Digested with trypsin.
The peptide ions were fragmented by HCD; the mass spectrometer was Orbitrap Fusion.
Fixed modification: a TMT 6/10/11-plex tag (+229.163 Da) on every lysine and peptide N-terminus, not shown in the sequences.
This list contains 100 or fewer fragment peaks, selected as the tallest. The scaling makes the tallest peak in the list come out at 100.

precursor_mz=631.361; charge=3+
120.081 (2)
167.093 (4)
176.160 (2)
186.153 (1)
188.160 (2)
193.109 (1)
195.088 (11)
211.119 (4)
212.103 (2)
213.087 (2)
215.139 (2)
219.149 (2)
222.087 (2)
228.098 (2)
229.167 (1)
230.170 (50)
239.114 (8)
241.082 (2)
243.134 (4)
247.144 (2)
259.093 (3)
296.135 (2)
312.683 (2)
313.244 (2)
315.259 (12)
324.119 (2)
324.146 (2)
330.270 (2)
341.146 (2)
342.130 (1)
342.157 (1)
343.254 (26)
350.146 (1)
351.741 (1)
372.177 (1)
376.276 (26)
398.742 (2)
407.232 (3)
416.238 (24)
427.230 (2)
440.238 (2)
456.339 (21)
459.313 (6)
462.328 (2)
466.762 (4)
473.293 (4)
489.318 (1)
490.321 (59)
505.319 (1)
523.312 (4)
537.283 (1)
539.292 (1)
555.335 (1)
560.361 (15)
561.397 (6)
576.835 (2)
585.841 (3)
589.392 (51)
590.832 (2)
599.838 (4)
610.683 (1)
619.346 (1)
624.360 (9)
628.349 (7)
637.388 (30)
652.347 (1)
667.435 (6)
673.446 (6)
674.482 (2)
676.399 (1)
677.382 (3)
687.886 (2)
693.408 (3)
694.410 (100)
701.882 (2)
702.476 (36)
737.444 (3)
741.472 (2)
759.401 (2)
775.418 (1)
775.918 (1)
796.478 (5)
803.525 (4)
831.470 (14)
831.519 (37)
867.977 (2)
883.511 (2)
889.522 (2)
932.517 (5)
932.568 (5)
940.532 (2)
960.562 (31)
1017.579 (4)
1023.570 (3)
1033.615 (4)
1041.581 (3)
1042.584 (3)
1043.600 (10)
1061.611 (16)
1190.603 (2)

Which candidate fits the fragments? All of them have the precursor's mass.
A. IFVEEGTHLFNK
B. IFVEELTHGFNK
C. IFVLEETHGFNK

C = IFVLEETHGFNK.

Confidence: 0.99
Ions assigned:
376.276 y1+
637.388 y3+
694.410 y4+
831.470 y5+
416.238 y5++
932.517 y6+
466.762 y6++
1190.603 y8+
652.347 y9++
775.418 y11++
343.254 b1+
490.321 b2+
589.392 b3+
702.476 b4+
831.519 b5+
960.562 b6+
1061.611 b7+
599.838 b8++
628.349 b9++
701.882 b10++
473.293 y2-NH3+
676.399 y4-H2O+
677.382 y4-NH3+
1043.600 b7-H2O+
590.832 b8-H2O++
619.346 b9-H2O++
315.259 a1+
462.328 a2+
561.397 a3+
674.482 a4+
803.525 a5+
932.568 a6+
1033.615 a7+
167.093 internal HG-CO
195.088 internal HG
211.119 internal TH-CO
215.139 internal LE-CO
219.149 internal FV-CO
239.114 internal TH
241.082 internal EE-H2O
243.134 internal LE
247.144 internal FV
259.093 internal EE
296.135 internal THG
342.157 internal HGF
372.177 internal LEE
120.081 imm(F)
230.170 tag ion
775.918 y11++ iso1
Probable co-eluting peptide: IIPNESGTLITM[Oxidation]K, 3+, precursor 631.04. Ions: b2+ 456.339, y2+ 523.312, y3+ 624.360, b4+ 667.435, y4+ 737.444, b5+ 796.478, b6+ 883.511, b7+ 940.532, b8+ 1041.581